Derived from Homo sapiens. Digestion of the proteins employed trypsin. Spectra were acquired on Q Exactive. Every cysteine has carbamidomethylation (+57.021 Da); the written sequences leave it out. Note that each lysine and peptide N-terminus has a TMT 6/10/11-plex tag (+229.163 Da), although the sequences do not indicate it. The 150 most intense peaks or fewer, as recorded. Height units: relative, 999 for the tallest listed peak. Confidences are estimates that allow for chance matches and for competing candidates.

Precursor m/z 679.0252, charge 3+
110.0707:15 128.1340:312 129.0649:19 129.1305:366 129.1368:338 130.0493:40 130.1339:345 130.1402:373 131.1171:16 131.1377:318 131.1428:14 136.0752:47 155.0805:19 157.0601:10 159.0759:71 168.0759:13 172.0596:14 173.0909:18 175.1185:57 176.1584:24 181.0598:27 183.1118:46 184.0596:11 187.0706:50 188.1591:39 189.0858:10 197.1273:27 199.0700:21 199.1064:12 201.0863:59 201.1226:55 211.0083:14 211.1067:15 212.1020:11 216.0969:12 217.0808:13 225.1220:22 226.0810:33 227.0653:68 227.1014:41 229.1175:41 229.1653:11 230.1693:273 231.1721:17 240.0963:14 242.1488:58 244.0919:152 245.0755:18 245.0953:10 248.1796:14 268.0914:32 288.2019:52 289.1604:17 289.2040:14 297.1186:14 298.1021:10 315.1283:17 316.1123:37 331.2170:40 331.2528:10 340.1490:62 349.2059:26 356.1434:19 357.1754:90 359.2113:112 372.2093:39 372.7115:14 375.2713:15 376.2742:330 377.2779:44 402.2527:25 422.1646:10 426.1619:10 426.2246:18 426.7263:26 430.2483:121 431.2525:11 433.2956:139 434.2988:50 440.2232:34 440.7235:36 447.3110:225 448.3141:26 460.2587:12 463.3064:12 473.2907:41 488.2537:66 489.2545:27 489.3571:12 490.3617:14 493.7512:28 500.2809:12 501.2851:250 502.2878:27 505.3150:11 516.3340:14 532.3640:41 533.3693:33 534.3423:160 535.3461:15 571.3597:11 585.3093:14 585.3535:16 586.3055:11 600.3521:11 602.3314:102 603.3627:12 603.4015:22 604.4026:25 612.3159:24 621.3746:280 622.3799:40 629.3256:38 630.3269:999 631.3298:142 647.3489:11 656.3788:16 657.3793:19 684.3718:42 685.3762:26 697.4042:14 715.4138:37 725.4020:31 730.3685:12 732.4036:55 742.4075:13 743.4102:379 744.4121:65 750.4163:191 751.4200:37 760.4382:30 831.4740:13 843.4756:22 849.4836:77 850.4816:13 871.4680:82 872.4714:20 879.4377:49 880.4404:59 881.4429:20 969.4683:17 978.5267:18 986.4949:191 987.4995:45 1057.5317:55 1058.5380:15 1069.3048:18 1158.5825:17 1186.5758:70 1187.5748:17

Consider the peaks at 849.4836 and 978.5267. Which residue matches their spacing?
Observed 129.0431, residue mass 129.0426, matched to glutamate (E).

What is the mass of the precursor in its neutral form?
Multiplying (m/z − 1.00728) by 3 gives a neutral mass of 2034.054 Da.

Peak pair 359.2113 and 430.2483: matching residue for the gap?
Gap: 71.0370 | Match: alanine (A) | Residue mass: 71.0371

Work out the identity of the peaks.
376.2742 y1 +K, 447.3110 y2 +A, 534.3423 y3 +S, 621.3746 y4 +S, 750.4163 y5 +E, 849.4836 y6 +V, 978.5267 y7 +E, 359.2113 b1 +E, 430.2483 b2 +A, 501.2851 b3 +A, 630.3269 b4 +E, 743.4102 b5 +L, 871.4680 b6 +Q, 986.4949 b7 +D, 1057.5317 b8 +A, 1186.5758 b9 +E, 516.3340 y3-H2O, 603.3627 y4-H2O, 732.4036 y5-H2O, 831.4740 y6-H2O, 612.3159 b4-H2O, 725.4020 b5-H2O, 969.4683 b7-NH3, 331.2170 a1, 402.2527 a2, 473.2907 a3, 602.3314 a4, 715.4138 a5, 843.4756 a6, 1158.5825 a9, 159.0759 internal SA, 173.0909 internal AE-CO, 187.0706 internal DA, 189.0858 internal ES-CO, 199.0700 internal ES-H2O, 201.0863 internal AE, 201.1226 internal EV-CO, 211.1067 internal EV-H2O, 216.0969 internal QD-CO, 217.0808 internal ES, 229.1175 internal EV, 242.1488 internal LQ, 244.0919 internal QD, 298.1021 internal DAE-H2O, 315.1283 internal QDA, 316.1123 internal DAE, 357.1754 internal LQD, 230.1693 whole tag, 128.1340 reporter, 129.1305 reporter, 129.1368 reporter, 130.1339 reporter, 130.1402 reporter, 131.1377 reporter, 131.1428 reporter, 231.1721 whole tag iso1, 245.0953 internal QD iso1, 377.2779 y1 iso1, 431.2525 b2 iso1, 448.3141 y2 iso1, 502.2878 b3 iso1, 535.3461 y3 iso1, 622.3799 y4 iso1, 631.3298 b4 iso1, 744.4121 b5 iso1, 751.4200 y5 iso1, 850.4816 y6 iso1, 872.4714 b6 iso1, 987.4995 b7 iso1, 1058.5380 b8 iso1, 1187.5748 b9 iso1

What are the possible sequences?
{"EAAELQDAEVESSAK": 0.99}

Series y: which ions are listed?
y1, y2, y3, y4, y5, y6 and y7.

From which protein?
Opioid growth factor receptor (OGFR, Q9NZT2), residues 659 to 673.